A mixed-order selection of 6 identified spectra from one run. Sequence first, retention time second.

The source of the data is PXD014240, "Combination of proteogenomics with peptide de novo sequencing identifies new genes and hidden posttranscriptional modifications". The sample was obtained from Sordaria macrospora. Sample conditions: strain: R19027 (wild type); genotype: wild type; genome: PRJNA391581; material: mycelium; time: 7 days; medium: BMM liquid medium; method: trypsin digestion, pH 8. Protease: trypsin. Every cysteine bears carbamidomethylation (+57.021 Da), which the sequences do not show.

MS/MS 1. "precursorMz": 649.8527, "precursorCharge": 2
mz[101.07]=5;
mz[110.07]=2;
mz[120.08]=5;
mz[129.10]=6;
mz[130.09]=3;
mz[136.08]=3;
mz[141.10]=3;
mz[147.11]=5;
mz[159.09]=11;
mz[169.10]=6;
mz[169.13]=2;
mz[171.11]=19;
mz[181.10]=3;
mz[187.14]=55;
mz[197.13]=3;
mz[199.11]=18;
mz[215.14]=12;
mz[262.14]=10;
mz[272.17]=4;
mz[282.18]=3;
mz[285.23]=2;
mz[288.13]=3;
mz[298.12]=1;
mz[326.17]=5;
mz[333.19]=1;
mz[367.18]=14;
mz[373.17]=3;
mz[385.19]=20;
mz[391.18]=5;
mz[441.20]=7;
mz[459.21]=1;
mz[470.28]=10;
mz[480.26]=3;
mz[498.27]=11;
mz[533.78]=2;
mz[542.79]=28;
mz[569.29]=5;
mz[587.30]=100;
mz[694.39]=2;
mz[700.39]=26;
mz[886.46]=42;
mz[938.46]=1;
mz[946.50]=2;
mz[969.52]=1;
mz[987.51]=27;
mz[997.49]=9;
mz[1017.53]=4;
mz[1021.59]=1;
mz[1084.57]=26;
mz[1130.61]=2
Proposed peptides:
* TLPTWIPVEDK, 99%
Fragment matches: 147.11: y1, 262.14: y2, 391.18: y3, 587.30: y5, 700.39: y6, 886.46: y7, 987.51: y8, 1084.57: y9, 542.79: y9^2, 215.14: b2, 129.10: y1-H2O, 130.09: y1-NH3, 373.17: y3-H2O, 569.29: y5-H2O, 533.78: y9-H2O^2, 197.13: b2-H2O, 694.39: b6-H2O, 187.14: a2, 171.11: int PT-CO, 181.10: int PT-H2O, 199.11: int PT, 288.13: int TW, 326.17: int PVE, 367.18: int PTW-H2O, 385.19: int PTW, 441.20: int PVED, 498.27: int LPTW, 159.09: imm(W)
RT: 63.4 min

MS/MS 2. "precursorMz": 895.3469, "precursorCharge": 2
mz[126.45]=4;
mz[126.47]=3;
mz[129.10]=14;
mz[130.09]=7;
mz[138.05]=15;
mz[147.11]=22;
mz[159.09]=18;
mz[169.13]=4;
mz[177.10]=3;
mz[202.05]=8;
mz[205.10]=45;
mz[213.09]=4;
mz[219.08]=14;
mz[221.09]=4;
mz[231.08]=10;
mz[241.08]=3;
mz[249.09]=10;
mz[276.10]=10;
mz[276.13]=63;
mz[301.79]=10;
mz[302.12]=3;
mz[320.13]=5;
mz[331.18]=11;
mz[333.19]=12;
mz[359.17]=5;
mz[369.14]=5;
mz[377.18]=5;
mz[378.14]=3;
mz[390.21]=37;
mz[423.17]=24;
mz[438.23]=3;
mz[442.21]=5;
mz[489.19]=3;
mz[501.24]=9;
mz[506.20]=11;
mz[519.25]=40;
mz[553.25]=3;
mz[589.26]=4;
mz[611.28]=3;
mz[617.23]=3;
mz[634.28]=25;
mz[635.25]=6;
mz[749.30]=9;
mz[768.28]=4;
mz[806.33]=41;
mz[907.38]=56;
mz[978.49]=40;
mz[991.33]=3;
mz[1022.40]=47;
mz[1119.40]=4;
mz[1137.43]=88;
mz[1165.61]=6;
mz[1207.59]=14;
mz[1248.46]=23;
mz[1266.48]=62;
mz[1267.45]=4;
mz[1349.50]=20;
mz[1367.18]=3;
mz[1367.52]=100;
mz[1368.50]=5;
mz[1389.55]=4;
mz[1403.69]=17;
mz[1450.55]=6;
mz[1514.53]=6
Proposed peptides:
* FGAM[+15.9949]TEDDTGDDEGWK, 99%
Fragment matches: 147.11: y1, 333.19: y2, 390.21: y3, 519.25: y4, 634.28: y5, 749.30: y6, 806.33: y7, 907.38: y8, 1022.40: y9, 1137.43: y10, 1266.48: y11, 1367.52: y12, 205.10: b2, 276.13: b3, 423.17: b4, 768.28: b7, 129.10: y1-H2O, 130.09: y1-NH3, 501.24: y4-H2O, 1248.46: y11-H2O, 1349.50: y12-H2O, 1450.55: y13-CH4SO, 359.17: b4-CH4SO, 506.20: b5-H2O, 589.26: b6-CH4SO, 635.25: b6-H2O, 177.10: a2, 219.08: int AM[+15.9949], 221.09: int M[+15.9949]T-CO, 231.08: int M[+15.9949]T-H2O, 249.09: int M[+15.9949]T, 276.10: int GAM[+15.9949], 302.12: int AM[+15.9949]T-H2O, 320.13: int AM[+15.9949]T, 159.09: imm(W)
RT: 34.6 min

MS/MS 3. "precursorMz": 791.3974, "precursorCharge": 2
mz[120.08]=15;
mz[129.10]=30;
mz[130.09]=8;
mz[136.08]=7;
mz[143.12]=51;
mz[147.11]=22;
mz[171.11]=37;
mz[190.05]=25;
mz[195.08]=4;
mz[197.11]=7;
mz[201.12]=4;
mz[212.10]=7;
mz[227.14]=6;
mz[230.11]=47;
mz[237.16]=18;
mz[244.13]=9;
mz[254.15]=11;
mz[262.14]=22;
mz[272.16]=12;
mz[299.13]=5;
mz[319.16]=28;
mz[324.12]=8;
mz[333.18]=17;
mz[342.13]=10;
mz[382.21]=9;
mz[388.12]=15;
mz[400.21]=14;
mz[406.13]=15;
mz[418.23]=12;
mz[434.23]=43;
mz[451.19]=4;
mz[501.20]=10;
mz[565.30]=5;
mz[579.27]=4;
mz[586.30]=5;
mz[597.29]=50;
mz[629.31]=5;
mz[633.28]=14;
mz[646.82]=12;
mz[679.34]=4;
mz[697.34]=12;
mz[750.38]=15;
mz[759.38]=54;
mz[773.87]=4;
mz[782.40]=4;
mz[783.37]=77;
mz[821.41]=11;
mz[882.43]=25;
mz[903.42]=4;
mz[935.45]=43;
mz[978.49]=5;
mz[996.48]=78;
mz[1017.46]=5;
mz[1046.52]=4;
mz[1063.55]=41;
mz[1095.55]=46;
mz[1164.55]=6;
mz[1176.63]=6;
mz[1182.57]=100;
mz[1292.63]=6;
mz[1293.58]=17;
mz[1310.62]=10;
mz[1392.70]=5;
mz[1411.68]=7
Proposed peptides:
* GITQSVNVWYTADK, 99%
Fragment matches: 147.11: y1, 262.14: y2, 333.18: y3, 434.23: y4, 597.29: y5, 783.37: y6, 882.43: y7, 996.48: y8, 1095.55: y9, 1182.57: y10, 1411.68: y12, 171.11: b2, 272.16: b3, 129.10: y1-H2O, 130.09: y1-NH3, 244.13: y2-H2O, 579.27: y5-H2O, 1292.63: y11-H2O, 646.82: y11-H2O^2, 697.34: y12-H2O^2, 254.15: b3-H2O, 382.21: b4-H2O, 143.12: a2, 782.40: p-H2O^2, 212.10: int TQ-H2O, 230.11: int TQ, 136.08: imm(Y)
RT: 53.0 min

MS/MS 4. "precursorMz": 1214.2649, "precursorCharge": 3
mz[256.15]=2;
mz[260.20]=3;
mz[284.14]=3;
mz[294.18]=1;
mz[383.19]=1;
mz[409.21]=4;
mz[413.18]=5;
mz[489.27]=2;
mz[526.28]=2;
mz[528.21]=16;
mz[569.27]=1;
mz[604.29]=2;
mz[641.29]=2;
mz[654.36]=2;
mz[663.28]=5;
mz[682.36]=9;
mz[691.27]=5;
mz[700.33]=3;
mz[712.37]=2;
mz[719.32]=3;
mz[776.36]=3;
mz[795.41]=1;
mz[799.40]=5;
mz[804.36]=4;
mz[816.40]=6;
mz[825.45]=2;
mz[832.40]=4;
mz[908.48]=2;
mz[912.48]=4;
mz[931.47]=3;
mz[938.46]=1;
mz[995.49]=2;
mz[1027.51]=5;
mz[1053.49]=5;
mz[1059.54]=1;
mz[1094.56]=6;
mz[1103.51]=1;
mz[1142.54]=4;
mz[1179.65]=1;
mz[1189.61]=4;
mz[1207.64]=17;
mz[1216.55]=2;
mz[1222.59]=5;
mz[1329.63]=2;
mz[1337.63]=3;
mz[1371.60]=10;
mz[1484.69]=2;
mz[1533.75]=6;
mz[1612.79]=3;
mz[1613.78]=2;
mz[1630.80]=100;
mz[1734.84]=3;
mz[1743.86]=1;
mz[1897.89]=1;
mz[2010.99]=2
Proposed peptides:
* WIGPEVPSEVLPWEDYIPPVDYQVIDDNDIK, 99%
Fragment matches: 260.20: y2, 489.27: y4, 604.29: y5, 719.32: y6, 832.40: y7, 931.47: y8, 1059.54: y9, 1222.59: y10, 1337.63: y11, 1533.75: y13, 1630.80: y14, 1743.86: y15, 682.36: b6, 995.49: b9, 1094.56: b10, 1207.64: b11, 1734.84: b15, 1897.89: b16, 2010.99: b17, 1612.79: y14-H2O, 1613.78: y14-NH3, 1189.61: b11-H2O, 654.36: a6, 1179.65: a11, 256.15: int PW-CO, 284.14: int PW, 294.18: int PPV, 383.19: int GPEV, 409.21: int PPVD, 413.18: int PWE, 526.28: int PSEVL, 528.21: int PWED, 691.27: int PWEDY, 700.33: int PPVDYQ, 804.36: int PWEDYI
RT: 117.8 min

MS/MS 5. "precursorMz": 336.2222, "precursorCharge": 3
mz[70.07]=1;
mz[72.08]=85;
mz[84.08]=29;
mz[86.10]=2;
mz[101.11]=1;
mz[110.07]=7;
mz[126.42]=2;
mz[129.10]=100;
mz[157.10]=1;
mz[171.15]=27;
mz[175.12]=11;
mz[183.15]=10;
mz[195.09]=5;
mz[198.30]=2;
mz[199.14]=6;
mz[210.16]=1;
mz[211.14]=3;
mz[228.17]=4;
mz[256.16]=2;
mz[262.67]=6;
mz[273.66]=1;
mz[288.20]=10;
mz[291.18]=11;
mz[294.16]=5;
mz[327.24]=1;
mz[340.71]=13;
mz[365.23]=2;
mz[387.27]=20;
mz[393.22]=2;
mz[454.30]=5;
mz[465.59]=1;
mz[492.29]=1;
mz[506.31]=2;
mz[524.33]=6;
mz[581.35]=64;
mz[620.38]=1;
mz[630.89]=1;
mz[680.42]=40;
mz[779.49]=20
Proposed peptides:
* VKVVGHVLR, 99%
Fragment matches: 175.12: y1, 288.20: y2, 387.27: y3, 524.33: y4, 262.67: y4^2, 581.35: y5, 291.18: y5^2, 680.42: y6, 340.71: y6^2, 779.49: y7, 454.30: y8^2, 228.17: b2, 327.24: b3, 210.16: b2-H2O, 211.14: b2-NH3, 129.10: int VG-CO, 157.10: int VG, 171.15: int VV-CO, 195.09: int GH, 199.14: int VV, 256.16: int VVG, 294.16: int VGH, 72.08: imm(V), 84.08: imm(K-NH3), 86.10: imm(L/I), 101.11: imm(K), 110.07: imm(H)
RT: 9.0 min

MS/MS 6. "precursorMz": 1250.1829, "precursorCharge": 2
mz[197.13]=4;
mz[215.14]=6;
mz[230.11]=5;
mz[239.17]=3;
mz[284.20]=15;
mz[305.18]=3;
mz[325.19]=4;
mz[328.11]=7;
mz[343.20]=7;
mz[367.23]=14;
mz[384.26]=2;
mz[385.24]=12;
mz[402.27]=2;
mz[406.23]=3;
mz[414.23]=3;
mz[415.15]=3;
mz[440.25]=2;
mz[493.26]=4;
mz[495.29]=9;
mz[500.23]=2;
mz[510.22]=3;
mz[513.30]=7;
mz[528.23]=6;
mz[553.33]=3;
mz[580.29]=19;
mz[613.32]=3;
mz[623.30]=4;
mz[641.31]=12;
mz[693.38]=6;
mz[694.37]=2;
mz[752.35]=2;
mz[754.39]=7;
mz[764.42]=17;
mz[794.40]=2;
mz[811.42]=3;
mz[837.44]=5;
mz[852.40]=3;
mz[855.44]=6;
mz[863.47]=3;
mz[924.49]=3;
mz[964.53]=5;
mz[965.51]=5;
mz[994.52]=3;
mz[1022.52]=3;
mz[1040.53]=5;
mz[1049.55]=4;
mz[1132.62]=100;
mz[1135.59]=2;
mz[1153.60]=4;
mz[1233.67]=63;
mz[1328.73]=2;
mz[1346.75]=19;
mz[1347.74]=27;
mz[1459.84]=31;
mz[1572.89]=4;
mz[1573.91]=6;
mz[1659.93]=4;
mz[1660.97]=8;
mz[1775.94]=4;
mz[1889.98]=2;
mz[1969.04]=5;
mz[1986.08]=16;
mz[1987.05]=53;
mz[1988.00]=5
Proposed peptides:
* AVLTQPDDSLLLTPATVAISSTTGK, 99%
Fragment matches: 305.18: y3, 406.23: y4, 493.26: y5, 580.29: y6, 693.38: y7, 764.42: y8, 863.47: y9, 964.53: y10, 1132.62: y12, 1233.67: y13, 1346.75: y14, 1459.84: y15, 1659.93: y17, 1889.98: y19, 1987.05: y20, 284.20: b3, 385.24: b4, 513.30: b5, 1040.53: b10, 1153.60: b11, 1328.73: y14-H2O, 1969.04: y20-H2O, 1049.55: y21-NH3^2, 367.23: b4-H2O, 495.29: b5-H2O, 1022.52: b10-H2O, 1135.59: b11-H2O, 197.13: int LT-H2O, 215.14: int LT, 230.11: int TQ, 325.19: int LTQ-H2O, 328.11: int PDD, 343.20: int LTQ, 415.15: int PDDS, 440.25: int LTQP, 528.23: int PDDSL, 553.33: int PATVAI, 641.31: int PDDSLL
RT: 88.2 min